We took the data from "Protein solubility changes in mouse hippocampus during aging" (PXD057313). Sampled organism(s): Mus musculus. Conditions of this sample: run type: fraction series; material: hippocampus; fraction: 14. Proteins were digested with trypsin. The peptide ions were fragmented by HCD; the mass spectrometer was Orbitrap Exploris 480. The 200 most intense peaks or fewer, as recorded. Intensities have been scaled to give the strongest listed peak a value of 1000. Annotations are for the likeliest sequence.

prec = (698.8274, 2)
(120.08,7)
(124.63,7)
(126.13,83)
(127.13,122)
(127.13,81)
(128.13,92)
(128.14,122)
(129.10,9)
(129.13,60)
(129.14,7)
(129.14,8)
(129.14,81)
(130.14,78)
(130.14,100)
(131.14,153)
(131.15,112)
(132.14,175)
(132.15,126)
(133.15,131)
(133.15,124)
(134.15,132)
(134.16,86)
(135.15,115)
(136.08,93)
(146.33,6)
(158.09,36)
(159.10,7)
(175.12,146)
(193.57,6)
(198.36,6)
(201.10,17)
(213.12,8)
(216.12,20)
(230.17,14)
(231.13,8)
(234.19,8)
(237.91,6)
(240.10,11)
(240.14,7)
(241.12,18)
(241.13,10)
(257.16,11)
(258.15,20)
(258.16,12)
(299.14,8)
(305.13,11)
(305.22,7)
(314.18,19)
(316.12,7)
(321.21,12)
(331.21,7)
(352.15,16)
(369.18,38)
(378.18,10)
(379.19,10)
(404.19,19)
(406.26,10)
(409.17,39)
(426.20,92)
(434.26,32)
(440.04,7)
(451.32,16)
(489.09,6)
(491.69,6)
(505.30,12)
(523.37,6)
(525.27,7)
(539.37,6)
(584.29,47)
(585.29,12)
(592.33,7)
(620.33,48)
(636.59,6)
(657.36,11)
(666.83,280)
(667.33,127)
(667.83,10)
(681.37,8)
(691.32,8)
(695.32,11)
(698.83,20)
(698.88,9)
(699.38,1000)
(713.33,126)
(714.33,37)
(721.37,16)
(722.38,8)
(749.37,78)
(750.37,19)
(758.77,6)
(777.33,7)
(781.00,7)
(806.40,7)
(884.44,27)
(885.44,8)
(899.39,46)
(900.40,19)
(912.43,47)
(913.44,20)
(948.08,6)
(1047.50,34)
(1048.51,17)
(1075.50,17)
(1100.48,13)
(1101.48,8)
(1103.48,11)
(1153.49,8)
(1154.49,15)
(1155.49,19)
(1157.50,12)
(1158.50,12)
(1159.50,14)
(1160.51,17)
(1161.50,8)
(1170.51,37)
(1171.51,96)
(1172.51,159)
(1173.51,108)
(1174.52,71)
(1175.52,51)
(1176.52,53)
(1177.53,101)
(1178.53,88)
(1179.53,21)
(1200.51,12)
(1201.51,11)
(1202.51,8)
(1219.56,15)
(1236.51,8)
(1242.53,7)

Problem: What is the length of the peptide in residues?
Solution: It has 8 residues.

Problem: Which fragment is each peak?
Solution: 126.13 (reporter ion), 127.13 (reporter ion), 127.13 (reporter ion), 128.13 (reporter ion), 128.14 (reporter ion), 129.13 (reporter ion), 129.14 (reporter ion), 129.14 (reporter ion), 129.14 (reporter ion), 130.14 (reporter ion), 130.14 (reporter ion), 131.14 (reporter ion), 131.15 (reporter ion), 132.14 (reporter ion), 132.15 (reporter ion), 133.15 (reporter ion), 133.15 (reporter ion), 134.15 (reporter ion), 134.16 (reporter ion), 135.15 (reporter ion), 136.08 (imm. Y), 158.09 (y1-NH3), 175.12 (y1), 258.16 (y2-CH4SO), 305.13 (y2-NH3), 305.22 (intact tag), 316.12 (ADE internal), 406.26 (a1), 434.26 (b1), 505.30 (b2), 584.29 (y4-CH4SO), 585.29 (y4-CH4SO M+1), 592.33 (a3), 620.33 (b3), 666.83 (precursor-CH4SO(2+)), 667.33 (precursor-CH4SO(2+) M+1), 667.83 (precursor-CH4SO(2+) M+2), 698.83 (precursor(2+)), 713.33 (y5-CH4SO), 714.33 (y5-CH4SO M+1), 721.37 (a4), 722.38 (a4 M+1), 749.37 (b4), 750.37 (b4 M+1), 777.33 (y5), 884.44 (a5), 885.44 (a5 M+1), 899.39 (y7-CH4SO), 900.40 (y7-CH4SO M+1), 912.43 (b5), 913.44 (b5 M+1), 1047.50 (a6), 1048.51 (a6 M+1), 1075.50 (b6)

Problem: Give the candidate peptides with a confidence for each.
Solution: (tmtpro)-EADEYYM(ox)R
Match confidence: very high
Next best: none in contention

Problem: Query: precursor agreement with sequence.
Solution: The calculated m/z is 698.8223, so the error is +7.2 ppm.